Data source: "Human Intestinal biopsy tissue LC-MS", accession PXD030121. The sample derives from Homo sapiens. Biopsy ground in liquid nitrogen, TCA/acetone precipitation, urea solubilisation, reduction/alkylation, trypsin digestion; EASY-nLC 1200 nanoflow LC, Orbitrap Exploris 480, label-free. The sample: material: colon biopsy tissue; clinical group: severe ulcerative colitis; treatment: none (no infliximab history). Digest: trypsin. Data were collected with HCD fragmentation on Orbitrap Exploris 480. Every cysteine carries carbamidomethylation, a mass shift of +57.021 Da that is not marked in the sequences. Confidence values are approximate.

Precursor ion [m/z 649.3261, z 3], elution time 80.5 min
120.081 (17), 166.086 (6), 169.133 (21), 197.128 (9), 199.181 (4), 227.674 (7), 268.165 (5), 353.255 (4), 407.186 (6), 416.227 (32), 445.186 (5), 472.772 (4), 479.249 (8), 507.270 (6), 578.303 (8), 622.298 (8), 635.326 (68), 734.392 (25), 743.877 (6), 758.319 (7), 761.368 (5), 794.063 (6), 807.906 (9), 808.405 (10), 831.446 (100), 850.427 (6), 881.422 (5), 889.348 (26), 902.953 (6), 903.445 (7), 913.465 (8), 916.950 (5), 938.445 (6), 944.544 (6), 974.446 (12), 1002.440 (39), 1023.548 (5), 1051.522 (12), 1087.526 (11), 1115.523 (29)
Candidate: LAM(ox)QEFMILPVGAANFR, carrying a sodium ion in place of a proton (+21.982 Da) at an undetermined site, 90%
Protein match: Alpha-enolase (ENO1, P06733)
Location: 163-179
Protein's organism: Homo sapiens
Measured neutral mass: 1944.956 Da
Annotated peaks:
immonium F 120.081
PV-28 internal 169.133
PV internal 197.128
b3-64 268.165
y8(2+) 416.227
y9(2+) 472.772
y4 507.270
y5 578.303
y6 635.326
y7 734.392
y13(2+) 743.877
b6 758.319
y14(2+) 807.906
y14(2+)+i 808.405
y8 831.446
y15(2+) 881.422
b7 889.348
y16(2+) 916.950
b8-64 938.445
a8 974.446
b8 1002.440
b9-64 1051.522
a9 1087.526
b9 1115.523